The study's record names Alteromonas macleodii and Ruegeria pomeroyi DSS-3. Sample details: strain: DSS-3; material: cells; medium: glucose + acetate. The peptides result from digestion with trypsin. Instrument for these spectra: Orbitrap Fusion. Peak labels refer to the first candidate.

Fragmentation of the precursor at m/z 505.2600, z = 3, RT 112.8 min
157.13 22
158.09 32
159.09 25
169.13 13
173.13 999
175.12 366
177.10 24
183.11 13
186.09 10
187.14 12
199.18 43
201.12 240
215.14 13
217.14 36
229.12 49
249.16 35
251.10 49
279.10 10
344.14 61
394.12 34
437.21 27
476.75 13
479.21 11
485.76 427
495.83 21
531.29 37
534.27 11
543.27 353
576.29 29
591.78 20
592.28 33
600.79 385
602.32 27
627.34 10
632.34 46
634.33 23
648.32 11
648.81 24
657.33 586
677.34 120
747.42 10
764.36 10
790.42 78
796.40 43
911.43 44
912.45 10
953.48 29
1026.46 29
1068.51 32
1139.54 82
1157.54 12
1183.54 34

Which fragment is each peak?
y1 +R 175.12; y3 +FD 437.21; y7++ 485.76; y8++ +D 543.27; y9++ +D 600.79; y10++ +I 657.33; b2 +SL 201.12; y1-NH3 158.09; y4-NH3 576.29; y5-NH3 677.34; y6-NH3 790.42; y7-NH3 953.48; y7-H2O++ 476.75; y8-NH3 1068.51; y8-H2O++ 534.27; y9-NH3 1183.54; y9-H2O++ 591.78; y10-H2O++ 648.32; y10-NH3++ 648.81; b2-H2O 183.11; a2 173.13; int. LT-CO 187.14; int. LT 215.14; int. ID 229.12; int. DY-CO 251.10; int. DY 279.10; int. IDD 344.14; int. DDY 394.12

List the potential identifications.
{"SLIDDYLTRFDR": "very strong"}

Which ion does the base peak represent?
The m/z 173.13 peak is a2, meaning the first 2 residues (SL), charge 1+, minus CO.

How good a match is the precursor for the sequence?
The calculated m/z is 505.2597, so the error is +0.6 ppm.

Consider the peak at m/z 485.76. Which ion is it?
m/z 485.76 represents y7++, namely the last 7 residues (YLTRFDR), charge 2+.

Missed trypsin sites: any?
The sequence shows 1: after R9.